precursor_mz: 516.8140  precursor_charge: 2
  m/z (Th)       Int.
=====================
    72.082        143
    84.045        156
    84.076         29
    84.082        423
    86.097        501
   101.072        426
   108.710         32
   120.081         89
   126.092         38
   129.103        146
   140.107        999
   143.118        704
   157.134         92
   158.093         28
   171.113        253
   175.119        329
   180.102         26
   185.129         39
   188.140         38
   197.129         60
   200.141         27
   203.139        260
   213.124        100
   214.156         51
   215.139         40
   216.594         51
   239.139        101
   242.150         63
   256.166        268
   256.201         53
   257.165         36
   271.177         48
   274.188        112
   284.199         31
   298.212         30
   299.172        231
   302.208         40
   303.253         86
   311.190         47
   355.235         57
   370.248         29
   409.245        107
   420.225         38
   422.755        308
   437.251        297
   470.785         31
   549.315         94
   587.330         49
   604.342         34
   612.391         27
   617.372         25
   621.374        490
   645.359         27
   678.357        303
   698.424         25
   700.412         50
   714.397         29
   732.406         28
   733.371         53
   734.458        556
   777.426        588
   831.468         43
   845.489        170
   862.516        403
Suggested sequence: GLQIK(prop)YVR (0.90)
Chemical formula: C48H81N13O12
Monoisotopic mass: 1031.6128 Da
Share of listed intensity explained: 52%
Backbone bonds with an ion: 6 of 7
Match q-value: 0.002
Protein: Selenoprotein F (SELENOF, O60613)
Taxon: Homo sapiens
Measured neutral mass: 1031.613 Da
Stretches of unproven order: G1-L2
Fragment annotation:
* 72.082 = Imm-V
* 84.045 = Imm-Q-17
* 86.097 = Imm-L/I
* 101.072 = Imm-Q
* 143.118 = a2
* 158.093 = y1-17
* 171.113 = b2
* 175.119 = y1
* 214.156 = internal LQ-28
* 242.150 = internal LQ
* 257.165 = y2-17
* 271.177 = a3
* 274.188 = y2
* 298.212 = internal IK(prop)
* 299.172 = b3
* 311.190 = y4^2
* 355.235 = internal LQI
* 420.225 = y3-17
* 437.251 = y3
* 604.342 = y4-17
* 621.374 = y4
* 734.458 = y5
* 845.489 = y6-17
* 862.516 = y6

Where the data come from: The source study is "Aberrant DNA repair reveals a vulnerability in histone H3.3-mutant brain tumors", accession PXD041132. The sample material stems from Homo sapiens. Recorded for this sample: strain: U2OS; material: cells (histone gel bands from total extract). The peptides come from proteins digested with trypsin. Instrument = Q Exactive HF; fragmentation = HCD.